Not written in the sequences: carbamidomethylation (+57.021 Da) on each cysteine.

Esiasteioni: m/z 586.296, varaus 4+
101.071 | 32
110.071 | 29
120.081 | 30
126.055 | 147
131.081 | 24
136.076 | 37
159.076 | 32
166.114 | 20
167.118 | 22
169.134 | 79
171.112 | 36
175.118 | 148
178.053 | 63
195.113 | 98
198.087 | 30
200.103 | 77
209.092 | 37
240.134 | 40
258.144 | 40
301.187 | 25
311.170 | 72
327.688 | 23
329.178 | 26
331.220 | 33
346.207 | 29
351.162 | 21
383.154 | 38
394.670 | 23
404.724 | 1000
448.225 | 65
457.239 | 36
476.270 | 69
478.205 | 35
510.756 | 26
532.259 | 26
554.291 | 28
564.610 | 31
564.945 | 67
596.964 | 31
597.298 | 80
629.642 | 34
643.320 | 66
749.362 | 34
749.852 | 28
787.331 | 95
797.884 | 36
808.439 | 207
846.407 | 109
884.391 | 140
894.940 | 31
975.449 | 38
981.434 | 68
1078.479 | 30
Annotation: 175.12 y1 +R, 331.22 y2 +R, 166.11 y2 2+, 327.69 y5 2+ +PPE, 808.44 y7 +PG, 404.72 y7 2+, 510.76 y9 2+ +PD, 643.32 y12 2+ +AGH, 749.36 y14 2+ +PD, 797.88 y15 2+ +P, 532.26 y15 3+, 846.41 y16 2+ +P, 564.61 y16 3+, 894.94 y17 2+ +P, 596.96 y17 3+, 171.11 b2 +LG, 258.14 b3 +S, 329.18 b4 +A, 457.24 b5 +Q, 554.29 b6 +P, 240.13 b3-H2O, 311.17 b4-H2O, 301.19 a4, 131.08 internal SA-CO, 159.08 internal SA, 167.12 internal PP-CO, 195.11 internal PP, 200.10 internal AQ, 478.21 internal PDAGH, 101.07 immonium Q, 110.07 immonium H
Leading candidate: LGSAQPPPPPDAGHPDPGPPERR - 99%
Molecular formula: C102H156N32O32
Matched intensity: 67%
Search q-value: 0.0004
Neutral mass: 2341.155 Da

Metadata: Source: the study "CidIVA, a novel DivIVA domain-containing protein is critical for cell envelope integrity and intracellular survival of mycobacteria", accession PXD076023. The sample: organism: Mycobacterium smegmatis; material: cell lysate immunoprecipitate; treatment: anti-FLAG pull-down; time: 12 h growth. Enzyme: trypsin. Peptides were fragmented with HCD and the spectra were recorded on orbitrap.